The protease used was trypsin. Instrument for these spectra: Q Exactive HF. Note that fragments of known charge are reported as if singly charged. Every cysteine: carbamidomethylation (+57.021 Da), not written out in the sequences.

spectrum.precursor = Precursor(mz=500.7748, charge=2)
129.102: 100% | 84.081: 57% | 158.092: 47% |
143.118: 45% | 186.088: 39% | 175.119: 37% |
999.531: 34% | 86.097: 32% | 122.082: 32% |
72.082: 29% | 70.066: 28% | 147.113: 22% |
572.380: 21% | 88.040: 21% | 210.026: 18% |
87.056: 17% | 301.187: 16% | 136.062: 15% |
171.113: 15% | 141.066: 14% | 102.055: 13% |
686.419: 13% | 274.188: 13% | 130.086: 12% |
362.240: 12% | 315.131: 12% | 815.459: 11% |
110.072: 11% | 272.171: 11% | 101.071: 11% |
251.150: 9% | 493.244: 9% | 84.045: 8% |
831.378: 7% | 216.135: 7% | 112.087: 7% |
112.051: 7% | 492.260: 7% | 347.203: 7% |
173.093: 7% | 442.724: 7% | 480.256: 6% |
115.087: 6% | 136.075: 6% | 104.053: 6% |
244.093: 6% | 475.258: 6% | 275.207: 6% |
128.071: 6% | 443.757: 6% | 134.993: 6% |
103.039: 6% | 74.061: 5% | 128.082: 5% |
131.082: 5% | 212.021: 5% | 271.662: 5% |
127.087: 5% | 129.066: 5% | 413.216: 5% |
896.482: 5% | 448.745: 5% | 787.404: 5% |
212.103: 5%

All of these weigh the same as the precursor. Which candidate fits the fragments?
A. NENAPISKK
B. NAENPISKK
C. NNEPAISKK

Option B. Ion types: b and y; matched: 6 for A, 9 for B and 4 for C.

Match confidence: 0.99
Identified fragments:
70.066: imm. P
84.045: imm. E-H2O
84.081: imm. K-NH3
86.097: imm. L/I
87.056: a1
102.055: imm. E
129.102: y1-H2O
130.086: y1-NH3
147.113: y1
158.092: a2
186.088: b2
275.207: y2
315.131: b3
362.240: y3
443.757: y8^2
492.260: prec-NH3^2
572.380: y5
686.419: y6
815.459: y7